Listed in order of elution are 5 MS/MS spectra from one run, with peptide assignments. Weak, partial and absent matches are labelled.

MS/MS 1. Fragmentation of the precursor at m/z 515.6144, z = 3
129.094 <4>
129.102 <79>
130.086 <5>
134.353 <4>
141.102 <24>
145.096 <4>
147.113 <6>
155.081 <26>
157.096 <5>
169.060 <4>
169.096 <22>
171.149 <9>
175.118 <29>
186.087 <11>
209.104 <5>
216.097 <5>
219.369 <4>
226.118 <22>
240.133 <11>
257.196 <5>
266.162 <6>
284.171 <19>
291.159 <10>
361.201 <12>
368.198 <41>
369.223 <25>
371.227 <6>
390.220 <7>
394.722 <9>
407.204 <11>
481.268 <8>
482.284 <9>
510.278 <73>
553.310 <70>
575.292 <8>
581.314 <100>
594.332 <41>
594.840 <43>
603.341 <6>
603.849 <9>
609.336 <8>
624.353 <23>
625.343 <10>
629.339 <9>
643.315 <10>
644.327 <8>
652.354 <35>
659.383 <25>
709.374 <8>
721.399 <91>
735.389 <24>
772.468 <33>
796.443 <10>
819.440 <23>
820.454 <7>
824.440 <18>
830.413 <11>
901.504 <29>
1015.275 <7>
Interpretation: [Carbamidomethyl]-RGAPAAATAPAPTAHK 0.50
Measured neutral mass: 1543.821 Da
Fragment matches:
147.113	y1+
284.171	y2+
553.310	y5+
624.353	y6+
721.399	y7+
361.201	y7++
510.278	b5+
581.314	b6+
291.159	b6++
652.354	b7+
824.440	b9+
129.102	y1-H2O+
130.086	y1-NH3+
266.162	y2-H2O+
629.339	y14-NH3++
735.389	b8-H2O+
368.198	b8-H2O++
482.284	a5+
796.443	a9+
141.102	AP-CO internal
169.096	AP internal
209.104	AH internal
226.118	GAP internal
240.133	APA internal
407.204	PTAH internal
575.292	PAPTAH internal

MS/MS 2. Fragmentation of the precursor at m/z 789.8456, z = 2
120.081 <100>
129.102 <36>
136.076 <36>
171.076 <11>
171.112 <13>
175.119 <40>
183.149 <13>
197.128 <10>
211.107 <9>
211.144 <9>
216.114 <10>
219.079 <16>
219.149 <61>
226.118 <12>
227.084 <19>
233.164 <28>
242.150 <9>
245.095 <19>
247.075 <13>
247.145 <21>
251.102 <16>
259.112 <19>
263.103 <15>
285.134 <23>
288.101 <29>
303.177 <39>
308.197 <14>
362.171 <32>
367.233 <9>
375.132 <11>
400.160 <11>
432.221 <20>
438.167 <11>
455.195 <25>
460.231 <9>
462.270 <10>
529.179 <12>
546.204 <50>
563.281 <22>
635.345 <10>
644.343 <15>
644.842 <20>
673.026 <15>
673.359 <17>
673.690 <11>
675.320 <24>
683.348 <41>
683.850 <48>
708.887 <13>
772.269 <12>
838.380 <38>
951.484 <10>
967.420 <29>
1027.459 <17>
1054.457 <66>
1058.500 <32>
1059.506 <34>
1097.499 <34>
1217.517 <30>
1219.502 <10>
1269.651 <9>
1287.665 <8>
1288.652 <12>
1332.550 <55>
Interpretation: VFDYSEYWE[Carbamidomethyl]GAR 0.40
Measured neutral mass: 1577.677 Da
Fragment matches:
175.119	y1+
303.177	y3+
675.320	y5+
838.380	y6+
967.420	y7+
1054.457	y8+
1217.517	y9+
1332.550	y10+
247.145	b2+
362.171	b3+
219.149	a2+
120.081	immonium F
136.076	immonium Y

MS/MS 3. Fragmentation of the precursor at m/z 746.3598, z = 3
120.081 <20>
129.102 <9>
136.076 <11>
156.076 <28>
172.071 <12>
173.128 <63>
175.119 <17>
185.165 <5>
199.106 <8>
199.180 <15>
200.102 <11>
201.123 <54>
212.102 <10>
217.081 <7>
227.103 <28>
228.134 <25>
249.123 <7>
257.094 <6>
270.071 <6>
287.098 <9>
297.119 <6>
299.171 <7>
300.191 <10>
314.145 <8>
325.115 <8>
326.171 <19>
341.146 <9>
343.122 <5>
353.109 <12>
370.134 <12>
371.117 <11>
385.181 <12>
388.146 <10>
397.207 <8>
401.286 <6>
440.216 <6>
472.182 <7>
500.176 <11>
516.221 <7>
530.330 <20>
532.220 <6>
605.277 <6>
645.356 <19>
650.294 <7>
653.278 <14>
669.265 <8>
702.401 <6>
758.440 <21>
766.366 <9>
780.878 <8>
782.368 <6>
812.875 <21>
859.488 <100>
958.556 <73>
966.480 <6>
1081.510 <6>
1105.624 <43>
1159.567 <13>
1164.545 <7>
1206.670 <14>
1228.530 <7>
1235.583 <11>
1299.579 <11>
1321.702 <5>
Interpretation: SLVQANPEVAM[Oxidation]DSIIHMTQH 0.99
PTMs: oxidation on M11
Precursor mass error: -1.8 ppm
Measured neutral mass: 2236.058 Da
Fragment matches:
156.076	y1+
385.181	y3+
516.221	y4+
653.278	y5+
766.366	y6+
966.480	y8+
1081.510	y9+
1299.579	y11+
650.294	y11++
812.875	y14++
201.123	b2+
300.191	b3+
1164.545	y10-CH4SO+
1235.583	y11-CH4SO+
780.878	y14-CH4SO++
173.128	a2+
299.171	VQA internal
314.145	QAN internal
326.171	PEV internal
341.146	NPE internal
397.207	PEVA internal
440.216	NPEV internal

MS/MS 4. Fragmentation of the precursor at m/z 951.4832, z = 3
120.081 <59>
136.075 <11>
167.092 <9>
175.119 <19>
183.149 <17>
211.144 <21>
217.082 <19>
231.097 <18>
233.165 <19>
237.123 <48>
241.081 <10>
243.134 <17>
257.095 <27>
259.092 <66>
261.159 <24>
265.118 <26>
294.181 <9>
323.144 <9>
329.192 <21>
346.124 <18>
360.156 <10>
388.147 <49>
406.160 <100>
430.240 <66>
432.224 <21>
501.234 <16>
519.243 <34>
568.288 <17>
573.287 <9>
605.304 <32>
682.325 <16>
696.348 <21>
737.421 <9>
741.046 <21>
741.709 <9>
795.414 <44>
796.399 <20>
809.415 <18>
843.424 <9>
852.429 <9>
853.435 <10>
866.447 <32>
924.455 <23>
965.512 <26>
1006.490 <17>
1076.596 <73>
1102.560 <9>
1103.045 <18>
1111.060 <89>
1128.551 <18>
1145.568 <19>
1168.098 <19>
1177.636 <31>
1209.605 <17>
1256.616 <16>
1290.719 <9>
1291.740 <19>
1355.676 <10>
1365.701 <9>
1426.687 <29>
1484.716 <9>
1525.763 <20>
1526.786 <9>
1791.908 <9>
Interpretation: EEFLIPIYH[Carbamidomethyl]QVAVQFADLHDTPGR 0.70
Measured neutral mass: 2851.428 Da
Fragment matches:
175.119	y1+
329.192	y3+
430.240	y4+
682.325	y6+
795.414	y7+
1128.551	y10+
1355.676	y12+
1525.763	y14+
924.455	y16++
1111.060	y19++
259.092	b2+
406.160	b3+
519.243	b4+
241.081	b2-H2O+
388.147	b3-H2O+
501.234	b4-H2O+
231.097	a2+
183.149	IP-CO internal
211.144	IP internal
217.082	DT internal
233.165	FL-CO internal
261.159	FL internal
323.144	H[Carbamidomethyl]Q internal
568.288	PIYH[Carbamidomethyl] internal
696.348	PIYH[Carbamidomethyl]Q internal
120.081	immonium F
136.075	immonium Y

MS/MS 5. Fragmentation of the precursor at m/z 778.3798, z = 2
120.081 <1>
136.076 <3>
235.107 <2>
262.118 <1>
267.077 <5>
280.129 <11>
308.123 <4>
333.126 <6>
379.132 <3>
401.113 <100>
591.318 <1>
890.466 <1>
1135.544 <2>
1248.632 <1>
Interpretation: [Carbamidomethyl]-SYLNMDAIMEAIK 0.35
Measured neutral mass: 1554.745 Da
Fragment matches:
591.318	y5+
890.466	y8+
1135.544	y10+
1248.632	y11+
308.123	b2+
280.129	a2+
136.076	immonium Y

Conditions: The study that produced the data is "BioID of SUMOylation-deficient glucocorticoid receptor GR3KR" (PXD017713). Sample source (organism): Homo sapiens. Recorded for this sample: strain: Flp-In 293 T-REx; material: cells; genotype: BirA*-GR3KR SUMOylation-deficient glucocorticoid receptor (K277,293,703R), tetracycline-inducible; treatment: vehicle (ethanol); time: 6 h; extract: Strep-Tactin biotin pull-down. The peptides result from digestion with trypsin. Tandem mass spectra were obtained on LTQ Orbitrap Elite by means of HCD fragmentation.